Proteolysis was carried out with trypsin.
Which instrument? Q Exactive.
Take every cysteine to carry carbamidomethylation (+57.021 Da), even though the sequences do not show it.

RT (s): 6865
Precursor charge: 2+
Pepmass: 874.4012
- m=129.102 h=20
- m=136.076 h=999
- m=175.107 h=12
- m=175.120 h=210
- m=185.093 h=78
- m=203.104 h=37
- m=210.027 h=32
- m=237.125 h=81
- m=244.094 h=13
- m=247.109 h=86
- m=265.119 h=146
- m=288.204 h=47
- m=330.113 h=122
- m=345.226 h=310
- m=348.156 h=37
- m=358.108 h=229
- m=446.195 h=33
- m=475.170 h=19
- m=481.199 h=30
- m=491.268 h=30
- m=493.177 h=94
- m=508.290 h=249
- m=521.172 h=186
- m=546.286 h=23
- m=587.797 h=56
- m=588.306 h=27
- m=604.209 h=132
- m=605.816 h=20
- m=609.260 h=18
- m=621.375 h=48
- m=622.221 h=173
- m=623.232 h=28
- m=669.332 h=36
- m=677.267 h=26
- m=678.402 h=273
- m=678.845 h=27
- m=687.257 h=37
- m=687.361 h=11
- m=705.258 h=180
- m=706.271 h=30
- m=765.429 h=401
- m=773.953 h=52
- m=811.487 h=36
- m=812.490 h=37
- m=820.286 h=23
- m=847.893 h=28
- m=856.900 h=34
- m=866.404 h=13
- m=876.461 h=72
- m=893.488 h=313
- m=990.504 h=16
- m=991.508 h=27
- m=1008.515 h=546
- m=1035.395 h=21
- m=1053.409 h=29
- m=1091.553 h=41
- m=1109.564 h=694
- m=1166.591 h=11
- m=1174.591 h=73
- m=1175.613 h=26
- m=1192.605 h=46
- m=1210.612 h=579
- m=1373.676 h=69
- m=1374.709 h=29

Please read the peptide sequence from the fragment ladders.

Given a precursor m/z of 874.4012 and a charge of 2+, the neutral mass equals 1746.788 Da.

y ladder as read from the C-terminus, with water plus a proton (19.018) as the base:
y1 175.120: +156.102 = R
y2 288.204: +113.084 = L/I
y3 345.226: +57.022 = G
y4 508.290: +163.064 = Y
y5 621.375: +113.085 = L/I
y6 678.402: +57.027 = G
y7 765.429: +87.027 = S
y8 893.488: +128.059 = Q
y9 1008.515: +115.027 = D
y10 1109.564: +101.049 = T
y11 1210.612: +101.048 = T
y12 1373.676: +163.064 = Y
The whole peptide (MH+) lies 374.12 above the last y ion, matching residues left unassigned

From these steps alone: {374.12}YTTDQSGLYGLR. Read L as L or I.

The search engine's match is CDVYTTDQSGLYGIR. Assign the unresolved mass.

- C[Carbamidomethyl]DV: calculated 374.126, observed 374.12
Calculated mass 1746.788 Da; observed 1746.788 Da.

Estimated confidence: 0.99
Interpreted peaks: 136.076 imm. Y, 1109.564 y10, 1210.612 y11, 1008.515 y9, 765.429 y7, 893.488 y8, 345.226 y3, 678.402 y6, 508.290 y4, 175.120 y1, 265.119 int. YT, 247.109 int. YT-H2O, 237.125 int. YT-CO, 185.093 int. TT-H2O, 876.461 y8-NH3, 1373.676 y12, 621.375 y5, 288.204 y2, 1192.605 y11-H2O, 1091.553 y10-H2O, 203.104 int. TT, 491.268 y4-NH3, 605.816 y11 2+, 990.504 y9-H2O, 244.094 int. DQ, 175.107 int. TT-CO